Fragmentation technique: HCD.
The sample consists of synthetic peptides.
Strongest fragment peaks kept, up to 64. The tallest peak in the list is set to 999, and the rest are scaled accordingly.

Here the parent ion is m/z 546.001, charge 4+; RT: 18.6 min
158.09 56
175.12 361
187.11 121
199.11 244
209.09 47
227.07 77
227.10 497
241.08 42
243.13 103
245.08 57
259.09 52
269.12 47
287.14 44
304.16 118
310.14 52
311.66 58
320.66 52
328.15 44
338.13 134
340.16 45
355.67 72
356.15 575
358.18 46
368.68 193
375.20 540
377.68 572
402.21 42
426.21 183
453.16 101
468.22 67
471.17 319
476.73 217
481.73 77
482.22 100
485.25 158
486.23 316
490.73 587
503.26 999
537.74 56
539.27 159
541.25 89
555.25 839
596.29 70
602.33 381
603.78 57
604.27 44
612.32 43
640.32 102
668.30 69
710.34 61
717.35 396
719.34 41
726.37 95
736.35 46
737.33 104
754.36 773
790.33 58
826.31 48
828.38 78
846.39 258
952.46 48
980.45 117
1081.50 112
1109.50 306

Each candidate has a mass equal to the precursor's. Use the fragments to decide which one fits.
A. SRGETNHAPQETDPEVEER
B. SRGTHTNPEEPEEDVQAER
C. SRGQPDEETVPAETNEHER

B fits best. b and y ions matched: 3 for A, 21 for B and 2 for C.

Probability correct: 0.99
Assignments:
y1: 175.12
y2: 304.16
y3: 375.20
y4: 503.26
y5: 602.33
y6: 717.35
y7: 846.39
b4: 402.21
b5: 539.27
b6: 640.32
b6^2: 320.66
b7: 754.36
b7^2: 377.68
b8^2: 426.21
b9: 980.45
b9^2: 490.73
b10: 1109.50
b10^2: 555.25
b11^2: 603.78
b12^2: 668.30
b14^2: 790.33
y1-NH3: 158.09
y2-NH3: 287.14
y3-NH3: 358.18
y4-H2O: 485.25
y4-NH3: 486.23
y4-H2O^2: 243.13
y7-H2O: 828.38
b6-H2O^2: 311.66
b7-H2O: 736.35
b7-NH3: 737.33
b7-H2O^2: 368.68
b9-H2O^2: 481.73
b9-NH3^2: 482.22
a7: 726.37
a9: 952.46
a10: 1081.50
PE-CO internal: 199.11
PE-H2O internal: 209.09
ED-H2O internal: 227.07
PE internal: 227.10
EE-H2O internal: 241.08
ED internal: 245.08
EE internal: 259.09
PEE-H2O internal: 338.13
THT internal: 340.16
PEE internal: 356.15
PEED internal: 471.17